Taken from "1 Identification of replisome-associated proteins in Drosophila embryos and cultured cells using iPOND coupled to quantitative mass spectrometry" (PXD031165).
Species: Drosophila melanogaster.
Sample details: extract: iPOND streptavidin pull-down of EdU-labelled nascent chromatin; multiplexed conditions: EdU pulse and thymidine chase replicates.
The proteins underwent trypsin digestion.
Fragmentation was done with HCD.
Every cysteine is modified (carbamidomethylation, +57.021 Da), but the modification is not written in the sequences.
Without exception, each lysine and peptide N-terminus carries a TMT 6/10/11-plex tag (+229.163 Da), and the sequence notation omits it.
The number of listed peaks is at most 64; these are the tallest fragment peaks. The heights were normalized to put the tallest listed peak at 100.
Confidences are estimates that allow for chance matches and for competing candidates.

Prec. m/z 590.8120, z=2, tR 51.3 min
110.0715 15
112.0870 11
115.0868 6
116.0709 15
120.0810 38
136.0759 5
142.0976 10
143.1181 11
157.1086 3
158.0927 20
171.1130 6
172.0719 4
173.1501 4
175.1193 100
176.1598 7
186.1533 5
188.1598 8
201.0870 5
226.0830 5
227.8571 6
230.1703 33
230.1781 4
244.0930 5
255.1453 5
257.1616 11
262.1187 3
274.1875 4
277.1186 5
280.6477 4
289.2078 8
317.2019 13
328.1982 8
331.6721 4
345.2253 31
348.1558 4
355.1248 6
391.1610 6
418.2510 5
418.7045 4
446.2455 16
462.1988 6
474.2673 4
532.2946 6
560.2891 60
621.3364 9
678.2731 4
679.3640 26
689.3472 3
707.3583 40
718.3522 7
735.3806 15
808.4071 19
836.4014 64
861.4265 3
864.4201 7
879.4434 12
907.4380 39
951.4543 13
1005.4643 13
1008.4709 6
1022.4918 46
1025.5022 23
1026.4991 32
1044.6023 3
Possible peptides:
1) SENFEAVR (almost certain)
Molecular formula: C48[13C]4H82N13[15N]O17
Calculated mass: 1179.6087 Da
Precursor error: +0.6 ppm
Share of listed intensity explained: 72%
Species: Drosophila melanogaster
Observed mass: 1179.609 Da
Fragment annotation: 175.1193 y1 | 274.1875 y2 | 345.2253 y3 | 474.2673 y4 | 621.3364 y5 | 735.3806 y6 | 864.4201 y7 | 317.2019 b1 | 446.2455 b2 | 560.2891 b3 | 707.3583 b4 | 836.4014 b5 | 907.4380 b6 | 157.1086 y1-H2O | 158.0927 y1-NH3 | 257.1616 y2-NH3 | 328.1982 y3-NH3 | 718.3522 y6-NH3 | 689.3472 b4-H2O | 289.2078 a1 | 418.2510 a2 | 532.2946 a3 | 679.3640 a4 | 808.4071 a5 | 879.4434 a6 | 143.1181 int. AV-CO | 171.1130 int. AV | 201.0870 int. EA | 226.0830 int. EN-H2O | 244.0930 int. EN | 262.1187 int. NF | 277.1186 int. FE | 348.1558 int. FEA | 391.1610 int. ENF | 462.1988 int. NFEA | 112.0870 imm R-NH3 | 120.0810 imm F | 230.1703 cleaved tag